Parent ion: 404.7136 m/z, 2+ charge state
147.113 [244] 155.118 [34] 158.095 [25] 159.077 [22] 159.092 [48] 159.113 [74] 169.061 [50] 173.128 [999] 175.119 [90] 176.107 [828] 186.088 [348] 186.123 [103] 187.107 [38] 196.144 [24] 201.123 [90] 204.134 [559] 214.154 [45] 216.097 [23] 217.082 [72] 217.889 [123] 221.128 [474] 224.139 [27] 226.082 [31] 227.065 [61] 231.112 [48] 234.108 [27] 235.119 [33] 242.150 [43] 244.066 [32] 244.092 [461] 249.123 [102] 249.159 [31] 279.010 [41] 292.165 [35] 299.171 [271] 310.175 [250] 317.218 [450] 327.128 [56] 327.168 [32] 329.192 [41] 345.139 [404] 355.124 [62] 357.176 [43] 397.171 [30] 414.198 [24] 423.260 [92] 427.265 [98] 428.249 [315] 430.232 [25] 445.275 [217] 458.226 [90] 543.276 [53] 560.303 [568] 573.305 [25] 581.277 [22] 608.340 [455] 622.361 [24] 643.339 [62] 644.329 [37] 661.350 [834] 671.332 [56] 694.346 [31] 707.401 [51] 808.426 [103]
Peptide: FTDQLGK - firm
Modified residues: none
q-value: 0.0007
Source protein: Pre-mRNA-splicing factor SYF1 (XAB2, Q9HCS7)
Residues: 251-257
Observed mass: 807.413 Da
Peak assignments:
661.350: y(6)
560.303: y(5)
204.134: y(2)
221.128: a(2)
317.218: y(3)
345.139: int(TDQ)
428.249: y(4)-NH3
299.171: int(QLG)
147.113: y(1)
445.275: y(4)
186.123: y(2)-H2O
249.123: b(2)
427.265: y(4)-H2O
458.226: int(TDQL)
643.339: y(6)-H2O
327.128: int(TDQ-H2O)
543.276: y(5)-NH3
231.112: b(2)-H2O
357.176: int(DQL)
187.107: y(2)-NH3
644.329: y(6)-NH3
414.198: int(DQLG)

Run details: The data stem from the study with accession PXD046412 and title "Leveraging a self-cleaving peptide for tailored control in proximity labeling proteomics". Source species: Homo sapiens. Sample conditions: material: cells; extract: streptavidin pull-down of biotinylated proteins. For digestion, trypsin was used. Measured on Q Exactive HF. Where isotope peaks gave a fragment's charge, it was converted to its singly charged m/z.